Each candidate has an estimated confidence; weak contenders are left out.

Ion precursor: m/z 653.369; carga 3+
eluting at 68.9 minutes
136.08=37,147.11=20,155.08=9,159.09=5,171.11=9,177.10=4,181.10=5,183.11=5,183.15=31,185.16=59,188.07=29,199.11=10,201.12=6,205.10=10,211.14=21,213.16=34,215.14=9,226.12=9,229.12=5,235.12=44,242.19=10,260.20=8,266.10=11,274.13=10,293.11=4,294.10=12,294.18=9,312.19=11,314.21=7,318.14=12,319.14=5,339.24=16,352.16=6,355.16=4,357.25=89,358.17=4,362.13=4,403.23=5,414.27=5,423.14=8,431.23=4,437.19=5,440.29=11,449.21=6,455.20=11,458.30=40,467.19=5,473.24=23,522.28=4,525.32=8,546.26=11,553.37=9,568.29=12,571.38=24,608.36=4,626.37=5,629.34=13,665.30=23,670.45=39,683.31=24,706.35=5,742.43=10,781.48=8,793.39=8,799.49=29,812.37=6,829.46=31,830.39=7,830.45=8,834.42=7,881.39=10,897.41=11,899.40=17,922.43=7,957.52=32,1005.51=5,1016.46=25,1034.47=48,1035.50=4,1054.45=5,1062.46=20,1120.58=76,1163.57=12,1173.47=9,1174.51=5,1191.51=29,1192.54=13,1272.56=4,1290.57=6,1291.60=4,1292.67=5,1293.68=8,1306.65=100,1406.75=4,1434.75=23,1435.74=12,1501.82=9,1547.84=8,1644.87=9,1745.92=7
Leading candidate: VLTPLKWYQSIRPPYP
Conf.: high
Chemical formula: C96H144N22O22; Cleavages seen: 11 of 15; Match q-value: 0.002; Protein: Amelogenin, X isoform (AMELX, Q99217); Residues: 35-50; Organism: Homo sapiens; Measured neutral mass: 1957.085 Da; Stretches of unproven order: V1-L2, P13-P16
What each peak is:
y4 473.24
y5 629.34
y6 742.43
y7 829.46
y8 957.52
y9 1120.58
y10 1306.65
y11 1434.75
y12 1547.84
y13 1644.87
y14 1745.92
b2 213.16
b3 314.21
y3-H2O 358.17
a2 185.16
internal-LTP-H2O 294.18
internal-LTP 312.19
internal-PLK 339.24
internal-TPLK 440.29
internal-PLKW 525.32
imm(Y) 136.08
imm(W) 159.09

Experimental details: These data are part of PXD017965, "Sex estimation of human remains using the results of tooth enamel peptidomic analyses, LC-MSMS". The sample comes from Homo sapiens. Experimental condition: material: tooth enamel (archaeological remains). No protease was used to prepare these peptides. Data acquired on Q Exactive.